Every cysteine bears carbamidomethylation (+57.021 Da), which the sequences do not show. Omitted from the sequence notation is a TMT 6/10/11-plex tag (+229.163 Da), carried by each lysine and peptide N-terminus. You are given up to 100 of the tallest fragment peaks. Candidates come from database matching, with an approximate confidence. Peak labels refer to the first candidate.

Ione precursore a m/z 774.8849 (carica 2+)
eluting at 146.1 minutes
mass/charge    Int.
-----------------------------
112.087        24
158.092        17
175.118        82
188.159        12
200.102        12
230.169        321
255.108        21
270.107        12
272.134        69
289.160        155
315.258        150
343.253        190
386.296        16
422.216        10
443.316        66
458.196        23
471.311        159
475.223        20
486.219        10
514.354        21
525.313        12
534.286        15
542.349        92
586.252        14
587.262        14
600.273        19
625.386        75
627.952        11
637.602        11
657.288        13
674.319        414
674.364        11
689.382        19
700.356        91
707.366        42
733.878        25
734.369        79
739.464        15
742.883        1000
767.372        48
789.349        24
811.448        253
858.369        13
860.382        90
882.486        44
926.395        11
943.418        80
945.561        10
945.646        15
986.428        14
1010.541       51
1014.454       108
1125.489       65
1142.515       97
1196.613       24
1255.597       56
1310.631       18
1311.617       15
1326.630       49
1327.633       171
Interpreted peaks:
112.087  imm R-NH3
158.092  y(1)-NH3
175.118  y(1)
230.169  cleaved tag
272.134  y(2)-NH3
289.160  y(2)
315.258  a(1)
343.253  b(1)
443.316  a(2)
458.196  y(4)-NH3
471.311  b(2)
475.223  y(4)
514.354  a(3)
542.349  b(3)
586.252  y(5)-NH3
625.386  b(4)-CH4SO
657.288  y(6)-NH3
674.319  y(6)
689.382  b(4)
742.883  p-CH4SO 2+
789.349  y(7)
811.448  b(6)-CH4SO
860.382  y(8)
882.486  b(7)-CH4SO
943.418  y(9)-CH4SO
1010.541  b(8)-CH4SO
1014.454  y(10)-CH4SO
1142.515  y(11)-CH4SO
1196.613  b(10)-CH4SO
First choice: LQAM[Oxidation]ADAQGENR
Confidence: 0.99
Modified residues: oxidation on M4
Chemical formula: C59[13C]4H106N19[15N]O23S
Cleavages seen: 9 of 11
Taxon: Chlamydomonas reinhardtii
Measured neutral mass: 1547.755 Da
Order taken from the database: A7-Q8, G9-E10

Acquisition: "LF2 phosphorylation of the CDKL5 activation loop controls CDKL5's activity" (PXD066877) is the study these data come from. Sample from Chlamydomonas reinhardtii. Conditions of this sample: method: TMT 6-plex, Q Exactive Plus. The peptides come from proteins digested with trypsin. Precursors were fragmented using HCD.